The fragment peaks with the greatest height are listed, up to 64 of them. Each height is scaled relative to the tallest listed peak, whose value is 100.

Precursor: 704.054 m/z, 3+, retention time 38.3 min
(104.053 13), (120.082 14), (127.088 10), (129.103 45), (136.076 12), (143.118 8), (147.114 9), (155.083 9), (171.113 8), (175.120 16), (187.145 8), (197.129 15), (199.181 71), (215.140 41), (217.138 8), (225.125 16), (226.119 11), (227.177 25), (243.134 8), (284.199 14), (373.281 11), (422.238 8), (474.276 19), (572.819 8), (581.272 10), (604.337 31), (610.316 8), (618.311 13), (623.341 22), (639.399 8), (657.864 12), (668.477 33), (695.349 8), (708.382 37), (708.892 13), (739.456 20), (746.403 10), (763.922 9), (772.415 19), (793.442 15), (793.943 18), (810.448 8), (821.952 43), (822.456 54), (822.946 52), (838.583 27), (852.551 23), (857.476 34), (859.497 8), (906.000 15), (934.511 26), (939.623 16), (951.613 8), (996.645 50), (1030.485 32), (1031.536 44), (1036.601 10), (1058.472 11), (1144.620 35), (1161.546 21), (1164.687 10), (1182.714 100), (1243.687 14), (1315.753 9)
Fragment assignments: 822.46 y16++ 13C | 1031.54 y9+ | 821.95 y16++ | 215.14 a2+ | 1144.62 y10+ | 857.48 y17++ | 604.34 y18+++ | 934.51 y19++ | 623.34 y19+++ | 793.94 y15++ 13C | 175.12 y1+ | 225.13 b2-H2O+ | 793.44 y15++ | 906.00 y18++ | 284.20 internal-LAV | 1243.69 y11+ | 618.31 y5+ | 104.05 imm. M | 657.86 y12++ | 226.12 internal-GPA | 746.40 y6+ | 243.13 b2+ | 572.82 y10++ | 859.50 y7+
Peptide call: ELGPAGGTLAVIGDLKQMSPR (99%)
Modified residues: none; Formula: C91H156N26O29S; Matched intensity: 39%; Precursor neutral mass: 2109.140 Da

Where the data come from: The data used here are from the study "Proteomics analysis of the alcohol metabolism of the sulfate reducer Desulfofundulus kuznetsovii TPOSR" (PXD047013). Sample from Desulfofundulus sp. TPOSR. Sample conditions: strain: TPOSR (DSM 110707); genome: GCF_011393055.1; material: cells; treatment: lactate (20 mM) as electron donor; time: mid-exponential phase. The enzyme used for digestion was trypsin. Mass spectrometer Orbitrap Exploris 480, fragmentation HCD.